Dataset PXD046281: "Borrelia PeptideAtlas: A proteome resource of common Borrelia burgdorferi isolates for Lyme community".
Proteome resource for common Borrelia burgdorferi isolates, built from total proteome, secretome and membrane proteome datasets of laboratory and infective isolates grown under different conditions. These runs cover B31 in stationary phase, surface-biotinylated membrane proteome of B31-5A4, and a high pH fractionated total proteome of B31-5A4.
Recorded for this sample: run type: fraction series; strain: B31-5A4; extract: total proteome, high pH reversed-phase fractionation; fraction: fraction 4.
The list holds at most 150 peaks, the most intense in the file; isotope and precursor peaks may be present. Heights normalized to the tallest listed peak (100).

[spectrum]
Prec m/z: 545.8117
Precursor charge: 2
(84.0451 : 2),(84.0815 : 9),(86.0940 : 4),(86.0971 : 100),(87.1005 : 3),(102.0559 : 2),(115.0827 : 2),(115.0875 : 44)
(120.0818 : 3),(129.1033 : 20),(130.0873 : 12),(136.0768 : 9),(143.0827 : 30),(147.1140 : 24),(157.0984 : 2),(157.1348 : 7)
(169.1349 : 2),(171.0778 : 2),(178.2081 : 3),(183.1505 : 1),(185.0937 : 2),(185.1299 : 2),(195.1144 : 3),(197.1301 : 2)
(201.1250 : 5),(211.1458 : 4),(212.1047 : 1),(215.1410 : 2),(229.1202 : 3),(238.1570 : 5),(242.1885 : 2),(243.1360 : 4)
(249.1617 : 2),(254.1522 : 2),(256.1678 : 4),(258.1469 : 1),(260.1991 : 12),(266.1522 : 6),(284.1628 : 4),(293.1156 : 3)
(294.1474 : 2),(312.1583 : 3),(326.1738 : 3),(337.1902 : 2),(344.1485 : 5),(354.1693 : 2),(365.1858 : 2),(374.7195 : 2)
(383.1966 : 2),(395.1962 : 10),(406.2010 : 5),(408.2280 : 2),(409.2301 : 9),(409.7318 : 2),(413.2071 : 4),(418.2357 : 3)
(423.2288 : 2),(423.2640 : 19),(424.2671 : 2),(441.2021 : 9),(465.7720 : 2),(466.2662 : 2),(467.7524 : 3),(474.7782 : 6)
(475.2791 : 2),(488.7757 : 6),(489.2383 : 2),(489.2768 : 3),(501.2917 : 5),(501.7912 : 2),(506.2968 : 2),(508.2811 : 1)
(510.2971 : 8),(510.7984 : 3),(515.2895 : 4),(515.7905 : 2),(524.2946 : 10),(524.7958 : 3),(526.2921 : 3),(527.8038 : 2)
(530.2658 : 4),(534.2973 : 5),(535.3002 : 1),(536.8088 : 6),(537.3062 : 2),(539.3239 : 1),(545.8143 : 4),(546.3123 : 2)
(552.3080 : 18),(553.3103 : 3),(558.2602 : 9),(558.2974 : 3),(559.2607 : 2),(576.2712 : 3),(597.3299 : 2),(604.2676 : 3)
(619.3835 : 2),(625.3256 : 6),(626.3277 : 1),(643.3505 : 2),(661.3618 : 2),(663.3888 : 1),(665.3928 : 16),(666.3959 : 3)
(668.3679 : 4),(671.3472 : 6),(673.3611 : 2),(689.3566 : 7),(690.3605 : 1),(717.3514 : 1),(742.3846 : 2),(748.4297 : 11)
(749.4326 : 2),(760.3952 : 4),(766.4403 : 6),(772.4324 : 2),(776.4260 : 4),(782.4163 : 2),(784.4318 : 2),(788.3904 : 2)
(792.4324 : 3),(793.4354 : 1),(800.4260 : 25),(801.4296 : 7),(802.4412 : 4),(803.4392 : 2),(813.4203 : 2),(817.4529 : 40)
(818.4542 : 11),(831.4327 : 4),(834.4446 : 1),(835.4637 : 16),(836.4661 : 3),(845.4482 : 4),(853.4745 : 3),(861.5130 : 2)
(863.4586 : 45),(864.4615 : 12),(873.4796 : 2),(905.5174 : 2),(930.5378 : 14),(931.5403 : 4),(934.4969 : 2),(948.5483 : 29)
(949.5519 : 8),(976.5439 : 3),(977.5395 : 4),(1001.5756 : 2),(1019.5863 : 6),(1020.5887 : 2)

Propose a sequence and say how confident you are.
[Glu->pyro-Glu]-ELSVKEYLK
Confidence: confident

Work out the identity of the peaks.
147.11 y1, 260.20 y2, 423.26 y3, 552.31 y4, 312.16 b3, 539.32 b5, 668.37 b6, 831.43 b7, 129.10 y1-H2O, 130.09 y1-NH3, 242.19 y2-H2O, 534.30 y4-H2O, 294.15 b3-H2O, 326.17 b6-NH3^2+, 813.42 b7-H2O, 84.05 a1, 197.13 a2, 284.16 a3, 803.44 a7, 536.81 p-H2O^2+, 545.81 p^2+, 406.20 int(EYL), 84.08 imm(K-NH3), 86.10 imm(L/I), 102.06 imm(E), 136.08 imm(Y), 87.10 imm(L/I) iso1, 424.27 y3 iso1, 535.30 y4-H2O iso1, 537.31 p-H2O^2+ iso1, 546.31 p^2+ iso1, 553.31 y4 iso1

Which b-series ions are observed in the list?
b3, b5, b6 and b7.

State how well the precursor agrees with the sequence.
We calculate m/z 545.8108, so the error is +1.7 ppm.

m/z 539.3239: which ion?
The peak at m/z 539.3239 comes from b5, that is, the first 5 residues (ELSVK), charge 1+.